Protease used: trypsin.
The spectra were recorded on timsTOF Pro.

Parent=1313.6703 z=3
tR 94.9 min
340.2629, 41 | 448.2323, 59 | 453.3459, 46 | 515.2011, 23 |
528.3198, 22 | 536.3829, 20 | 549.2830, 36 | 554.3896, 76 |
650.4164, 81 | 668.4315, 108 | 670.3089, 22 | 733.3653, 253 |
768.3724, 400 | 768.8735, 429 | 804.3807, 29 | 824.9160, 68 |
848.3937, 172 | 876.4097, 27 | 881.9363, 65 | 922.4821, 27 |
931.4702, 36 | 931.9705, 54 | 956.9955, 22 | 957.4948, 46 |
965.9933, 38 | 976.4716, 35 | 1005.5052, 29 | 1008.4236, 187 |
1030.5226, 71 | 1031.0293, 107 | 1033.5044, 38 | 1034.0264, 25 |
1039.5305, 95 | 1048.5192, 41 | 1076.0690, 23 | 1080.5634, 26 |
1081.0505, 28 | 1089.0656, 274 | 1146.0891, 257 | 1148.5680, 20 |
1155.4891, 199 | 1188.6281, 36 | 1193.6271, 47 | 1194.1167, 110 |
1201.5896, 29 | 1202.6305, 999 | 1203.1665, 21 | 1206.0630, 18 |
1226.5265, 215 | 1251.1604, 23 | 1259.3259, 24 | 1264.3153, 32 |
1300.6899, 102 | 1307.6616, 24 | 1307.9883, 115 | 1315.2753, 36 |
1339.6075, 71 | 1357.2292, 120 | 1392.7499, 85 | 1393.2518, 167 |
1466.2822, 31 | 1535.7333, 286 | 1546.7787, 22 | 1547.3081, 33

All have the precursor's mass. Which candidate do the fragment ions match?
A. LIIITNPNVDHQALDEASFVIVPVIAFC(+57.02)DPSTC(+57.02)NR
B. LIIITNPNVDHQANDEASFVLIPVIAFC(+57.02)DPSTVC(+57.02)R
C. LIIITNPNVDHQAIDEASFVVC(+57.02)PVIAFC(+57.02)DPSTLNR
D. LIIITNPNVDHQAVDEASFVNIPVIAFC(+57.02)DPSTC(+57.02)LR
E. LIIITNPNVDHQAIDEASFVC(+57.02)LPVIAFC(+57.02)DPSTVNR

Candidate D. Matched b and y ions: 4 for A, 4 for B, 4 for C, 32 for D and 4 for E.

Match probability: 0.99
Fragment assignments: 340.2629 (b_3), 448.2323 (y_3), 453.3459 (b_4), 528.3198 (PVIAF internal), 536.3829 (b_5-H2O), 549.2830 (y_4), 554.3896 (b_5), 650.4164 (b_6-H2O), 668.4315 (b_6), 670.3089 (y_11 2+), 733.3653 (y_6), 768.3724 (y_13 2+), 768.8735 (y_13 2+ isotope), 824.9160 (y_14 2+), 848.3937 (y_7), 881.9363 (y_15 2+), 922.4821 (b_17 2+), 931.4702 (y_16 2+), 931.9705 (y_16 2+ isotope), 956.9955 (b_18-H2O 2+), 957.4948 (b_18-NH3 2+), 965.9933 (b_18 2+), 1008.4236 (y_8), 1030.5226 (b_19-H2O 2+), 1031.0293 (b_19-NH3 2+), 1039.5305 (b_19 2+), 1048.5192 (y_18 2+), 1080.5634 (b_20-NH3 2+), 1089.0656 (b_20 2+), 1146.0891 (b_21 2+), 1148.5680 (y_20 2+), 1155.4891 (y_9), 1193.6271 (b_22-H2O 2+), 1194.1167 (b_22-NH3 2+), 1202.6305 (b_22 2+), 1206.0630 (y_21 2+), 1226.5265 (y_10), 1251.1604 (b_23 2+), 1300.6899 (b_24 2+), 1307.6616 (precursor-H2O 3+), 1307.9883 (precursor-NH3 3+), 1339.6075 (y_11), 1357.2292 (b_25 2+), 1392.7499 (b_26 2+), 1393.2518 (b_26 2+ isotope), 1466.2822 (b_27 2+), 1535.7333 (y_13)